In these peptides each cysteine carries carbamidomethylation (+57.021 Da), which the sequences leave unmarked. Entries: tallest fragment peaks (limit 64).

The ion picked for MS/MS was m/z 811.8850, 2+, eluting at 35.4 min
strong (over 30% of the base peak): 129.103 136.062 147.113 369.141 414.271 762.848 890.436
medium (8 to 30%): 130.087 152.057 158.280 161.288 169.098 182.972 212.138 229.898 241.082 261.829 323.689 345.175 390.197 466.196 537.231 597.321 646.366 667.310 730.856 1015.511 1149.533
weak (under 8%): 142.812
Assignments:
y1-H2O+	129.103
y1-NH3+	130.087
y1+	147.113
b2+	241.082
b3+	369.141
y4+	414.271
b4+	466.196
b5+	537.231
y10+	1015.511
Best match: [-17.0265]-QEQPAASEAAENPVAK
Match confidence: 90%
Alternative assignments: none
PTMs: cyclisation to pyroglutamate on the N-terminus
Theoretical neutral mass: 1621.7584 Da
Cleavages seen: 7 of 15
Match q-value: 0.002
Precursor neutral mass: 1621.755 Da
Order not shown by the fragments: Q1-E2, S7-N12, P13-A15

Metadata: Recorded for this sample: organism: Bacillus sp. The enzyme used for digestion was trypsin.